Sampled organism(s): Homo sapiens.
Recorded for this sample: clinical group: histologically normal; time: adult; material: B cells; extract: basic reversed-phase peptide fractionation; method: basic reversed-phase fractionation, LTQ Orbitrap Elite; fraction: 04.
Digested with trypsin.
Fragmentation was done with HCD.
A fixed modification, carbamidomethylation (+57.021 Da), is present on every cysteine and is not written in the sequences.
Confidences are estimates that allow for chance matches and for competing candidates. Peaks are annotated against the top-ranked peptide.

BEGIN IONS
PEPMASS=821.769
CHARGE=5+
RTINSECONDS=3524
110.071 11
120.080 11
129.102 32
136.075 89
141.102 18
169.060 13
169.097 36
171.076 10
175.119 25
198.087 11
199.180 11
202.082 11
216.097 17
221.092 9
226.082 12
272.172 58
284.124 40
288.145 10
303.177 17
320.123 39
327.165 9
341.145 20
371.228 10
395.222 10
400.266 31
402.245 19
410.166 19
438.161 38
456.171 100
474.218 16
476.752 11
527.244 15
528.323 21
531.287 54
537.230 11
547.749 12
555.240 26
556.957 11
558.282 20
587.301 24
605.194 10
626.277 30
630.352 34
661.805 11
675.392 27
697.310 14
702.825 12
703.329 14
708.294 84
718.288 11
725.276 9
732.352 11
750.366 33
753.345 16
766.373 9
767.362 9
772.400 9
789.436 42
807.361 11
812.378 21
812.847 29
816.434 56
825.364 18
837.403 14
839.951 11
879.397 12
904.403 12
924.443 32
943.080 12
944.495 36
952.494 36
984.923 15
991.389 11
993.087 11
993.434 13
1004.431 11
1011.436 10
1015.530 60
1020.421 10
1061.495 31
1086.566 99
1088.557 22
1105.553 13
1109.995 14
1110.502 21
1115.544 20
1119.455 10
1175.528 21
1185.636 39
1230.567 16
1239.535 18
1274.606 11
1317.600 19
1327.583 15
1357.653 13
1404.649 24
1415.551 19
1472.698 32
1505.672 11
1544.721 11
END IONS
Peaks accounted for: 175.119 = y1, 272.172 = y2, 400.266 = y3, 528.323 = y4, 675.392 = y5, 789.436 = y6, 395.222 = y6²⁺, 952.494 = y7, 476.752 = y7²⁺, 1115.544 = y8, 558.282 = y8²⁺, 1230.567 = y9, 1317.600 = y10, 1404.649 = y11, 702.825 = y11²⁺, 753.345 = y12²⁺, 984.923 = y16²⁺, 1109.995 = y18²⁺, 1505.672 = y25²⁺, 474.218 = b4, 587.301 = b5, 750.366 = b6, 879.397 = b7, 993.434 = b8, 547.749 = b9²⁺, 772.400 = y6-NH3, 327.165 = b3-H2O, 732.352 = b6-H2O, 371.228 = internal-KEL, 110.071 = immonium H, 120.080 = immonium F, 136.075 = immonium Y, 703.329 = y11²⁺ M+1, 1110.502 = y18²⁺ M+1
Shortlist:
  TDKELYENTGQSNFEEHIYGNETSSDYYNFQKPR picked at isotope +1: 0.80
Observed mass: 4103.809 Da (M+1 peak)